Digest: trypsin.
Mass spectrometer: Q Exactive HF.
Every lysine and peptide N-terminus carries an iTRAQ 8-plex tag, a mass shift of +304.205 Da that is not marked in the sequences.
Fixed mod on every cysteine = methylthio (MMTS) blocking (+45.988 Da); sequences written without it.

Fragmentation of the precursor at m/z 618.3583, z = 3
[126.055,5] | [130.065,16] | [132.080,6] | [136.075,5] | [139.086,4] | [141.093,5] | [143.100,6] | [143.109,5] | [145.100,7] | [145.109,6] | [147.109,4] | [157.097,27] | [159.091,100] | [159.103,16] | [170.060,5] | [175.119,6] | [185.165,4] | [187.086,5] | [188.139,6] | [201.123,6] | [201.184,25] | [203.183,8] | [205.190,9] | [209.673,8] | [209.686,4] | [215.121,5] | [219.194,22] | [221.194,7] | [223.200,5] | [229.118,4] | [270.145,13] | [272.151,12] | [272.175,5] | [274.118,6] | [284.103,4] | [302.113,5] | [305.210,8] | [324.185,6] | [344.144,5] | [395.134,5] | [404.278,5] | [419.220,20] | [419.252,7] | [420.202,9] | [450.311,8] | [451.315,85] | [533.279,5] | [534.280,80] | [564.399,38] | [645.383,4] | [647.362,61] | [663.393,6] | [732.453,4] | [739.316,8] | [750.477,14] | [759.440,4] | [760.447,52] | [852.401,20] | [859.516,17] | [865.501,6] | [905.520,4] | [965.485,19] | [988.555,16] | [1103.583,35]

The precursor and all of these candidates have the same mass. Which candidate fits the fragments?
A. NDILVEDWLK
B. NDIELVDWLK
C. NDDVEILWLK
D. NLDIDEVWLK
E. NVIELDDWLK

A

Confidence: 99%
Fragment assignments:
451.315 → y1
564.399 → y2
750.477 → y3
865.501 → y4
419.252 → b1
534.280 → b2
647.362 → b3
760.447 → b4
859.516 → b5
988.555 → b6
1103.583 → b7
732.453 → a4
201.123 → DI-CO internal
229.118 → DI internal
274.118 → DW-CO internal
302.113 → DW internal
344.144 → VED internal
159.091 → Imm-W
305.210 → whole tag